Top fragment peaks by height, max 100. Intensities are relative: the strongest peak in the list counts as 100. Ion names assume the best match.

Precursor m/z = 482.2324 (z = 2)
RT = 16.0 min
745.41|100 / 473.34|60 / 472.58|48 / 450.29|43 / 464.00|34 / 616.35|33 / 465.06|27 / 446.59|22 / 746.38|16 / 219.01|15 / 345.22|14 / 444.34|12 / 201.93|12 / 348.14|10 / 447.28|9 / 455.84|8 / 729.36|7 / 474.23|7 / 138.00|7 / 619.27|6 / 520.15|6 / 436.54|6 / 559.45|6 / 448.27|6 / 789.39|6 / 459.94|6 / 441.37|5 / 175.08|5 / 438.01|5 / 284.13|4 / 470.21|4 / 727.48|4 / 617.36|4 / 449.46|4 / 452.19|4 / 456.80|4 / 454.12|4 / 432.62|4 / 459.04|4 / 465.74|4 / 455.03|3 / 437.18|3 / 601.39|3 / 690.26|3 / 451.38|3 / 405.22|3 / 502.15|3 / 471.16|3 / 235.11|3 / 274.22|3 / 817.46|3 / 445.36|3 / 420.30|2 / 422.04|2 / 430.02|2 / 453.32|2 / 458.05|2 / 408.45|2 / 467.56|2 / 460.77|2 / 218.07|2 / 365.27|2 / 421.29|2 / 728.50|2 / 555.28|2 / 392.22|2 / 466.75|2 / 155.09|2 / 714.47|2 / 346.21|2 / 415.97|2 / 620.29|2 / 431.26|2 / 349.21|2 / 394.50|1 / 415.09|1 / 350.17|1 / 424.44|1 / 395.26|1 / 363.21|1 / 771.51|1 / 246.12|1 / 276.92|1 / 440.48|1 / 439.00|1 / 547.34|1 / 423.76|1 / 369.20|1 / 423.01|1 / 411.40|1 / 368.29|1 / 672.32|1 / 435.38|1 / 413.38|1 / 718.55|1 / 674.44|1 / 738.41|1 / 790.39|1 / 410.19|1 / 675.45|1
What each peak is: 175.08 is y1; 274.22 is y2; 345.22 is y3; 444.34 is y4; 616.35 is y6; 745.41 is y7; 446.59 is y8 2+; 219.01 is b2; 348.14 is b3; 405.22 is b4; 520.15 is b5; 619.27 is b6; 690.26 is b7; 789.39 is b8; 727.48 is y7-H2O; 502.15 is b5-H2O; 473.34 is precursor-H2O 2+; 445.36 is y4 isotope; 617.36 is y6 isotope; 620.29 is b6 isotope; 728.50 is y7-H2O isotope; 746.38 is y7 isotope; 790.39 is b8 isotope
Proposed sequence: AM(ox)EGDVAVR (firm, 99%)
Modified residues: oxidation on M2
Elemental formula: C38H66N12O15S
Theoretical neutral mass: 962.4491 Da
Precursor mass error: +1.2 ppm

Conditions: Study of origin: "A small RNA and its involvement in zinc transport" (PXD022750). The sample is from Haloferax volcanii. Sample details: strain: H66; genotype: wild type; material: cells; extract: cytosolic fraction; medium: Hv-Ca medium with uracil; time: exponential phase (OD650 0.6-0.74). The digesting enzyme was trypsin. Spectra were acquired by CID fragmentation; the instrument was LTQ Orbitrap Velos. Expect fragment mass errors of up to 0.5 m/z.